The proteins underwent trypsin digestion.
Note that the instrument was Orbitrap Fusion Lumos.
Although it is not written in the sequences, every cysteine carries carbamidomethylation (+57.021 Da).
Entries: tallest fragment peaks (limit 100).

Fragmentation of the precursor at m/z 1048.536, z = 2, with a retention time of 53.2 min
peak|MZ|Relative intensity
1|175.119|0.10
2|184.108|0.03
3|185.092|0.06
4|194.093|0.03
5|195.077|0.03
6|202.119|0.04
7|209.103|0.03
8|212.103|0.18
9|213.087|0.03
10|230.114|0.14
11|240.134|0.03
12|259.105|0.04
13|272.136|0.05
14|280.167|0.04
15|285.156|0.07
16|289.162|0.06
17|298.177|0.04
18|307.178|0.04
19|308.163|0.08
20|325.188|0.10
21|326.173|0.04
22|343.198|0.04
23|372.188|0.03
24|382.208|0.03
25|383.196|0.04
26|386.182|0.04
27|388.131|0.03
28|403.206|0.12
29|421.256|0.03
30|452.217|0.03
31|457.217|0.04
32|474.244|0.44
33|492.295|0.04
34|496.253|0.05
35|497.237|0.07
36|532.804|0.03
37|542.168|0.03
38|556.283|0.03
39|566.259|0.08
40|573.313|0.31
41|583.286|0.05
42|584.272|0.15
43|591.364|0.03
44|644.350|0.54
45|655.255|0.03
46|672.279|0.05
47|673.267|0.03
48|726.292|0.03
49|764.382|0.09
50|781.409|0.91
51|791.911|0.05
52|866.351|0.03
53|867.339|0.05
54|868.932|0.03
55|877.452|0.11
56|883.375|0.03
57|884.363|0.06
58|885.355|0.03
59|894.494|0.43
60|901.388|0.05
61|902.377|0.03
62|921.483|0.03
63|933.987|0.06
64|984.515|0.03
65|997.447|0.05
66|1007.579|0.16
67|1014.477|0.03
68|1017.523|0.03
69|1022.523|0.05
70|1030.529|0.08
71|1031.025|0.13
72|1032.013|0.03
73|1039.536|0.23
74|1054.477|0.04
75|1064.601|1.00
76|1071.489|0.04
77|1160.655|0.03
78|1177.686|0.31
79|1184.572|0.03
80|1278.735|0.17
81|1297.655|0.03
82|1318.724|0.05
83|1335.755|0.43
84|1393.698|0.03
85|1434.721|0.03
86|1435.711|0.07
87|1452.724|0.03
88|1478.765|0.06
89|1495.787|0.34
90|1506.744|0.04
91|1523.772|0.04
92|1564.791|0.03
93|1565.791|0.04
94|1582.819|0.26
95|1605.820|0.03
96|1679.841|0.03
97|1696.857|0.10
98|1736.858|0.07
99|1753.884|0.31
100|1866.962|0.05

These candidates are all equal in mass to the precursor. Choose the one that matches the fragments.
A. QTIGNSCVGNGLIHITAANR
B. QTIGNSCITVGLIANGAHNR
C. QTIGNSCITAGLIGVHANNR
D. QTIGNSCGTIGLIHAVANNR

(D)
Matching b and y ions: 17 for A, 14 for B, 16 for C and 27 for D.

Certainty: 0.99
Ion assignments: 175.119 = y1 | 202.119 = a2 | 209.103 = internal HA | 212.103 = b2-H2O | 213.087 = b2-NH3 | 230.114 = b2 | 259.105 = internal GNS | 272.136 = y2-NH3 | 285.156 = internal IGN | 289.162 = y2 | 325.188 = b3-H2O | 326.173 = b3-NH3 | 343.198 = b3 | 372.188 = internal IGNS | 382.208 = b4-H2O | 383.196 = b4-NH3 | 386.182 = y3-NH3 | 403.206 = y3 | 421.256 = internal GLIH | 457.217 = y4-NH3 | 474.244 = y4 | 496.253 = b5-H2O | 497.237 = b5-NH3 | 532.804 = y10 2+ | 556.283 = y5-NH3 | 573.313 = y5 | 583.286 = b6-H2O | 584.272 = b6-NH3 | 644.350 = y6 | 764.382 = y7-NH3 | 781.409 = y7 | 791.911 = y15 2+ | 868.932 = y17-NH3 2+ | 877.452 = y17 2+ | 894.494 = y8 | 901.388 = b9-H2O | 902.377 = b9-NH3 | 933.987 = y18 2+ | 984.515 = y19 2+ | 1007.579 = y9 | 1014.477 = b10-H2O | 1039.536 = p-H2O 2+ | 1064.601 = y10 | 1071.489 = b11-H2O | 1160.655 = y11-NH3 | 1177.686 = y11 | 1184.572 = b12-H2O | 1278.735 = y12 | 1297.655 = b13-H2O | 1318.724 = y13-NH3 | 1335.755 = y13 | 1434.721 = b14-H2O | 1435.711 = b14-NH3 | 1452.724 = b14 | 1478.765 = y14-NH3 | 1495.787 = y14 | 1506.744 = b15-NH3 | 1523.772 = b15 | 1565.791 = y15-NH3 | 1582.819 = y15 | 1605.820 = b16-NH3 | 1679.841 = y16-NH3 | 1696.857 = y16 | 1736.858 = y17-NH3 | 1753.884 = y17 | 1866.962 = y18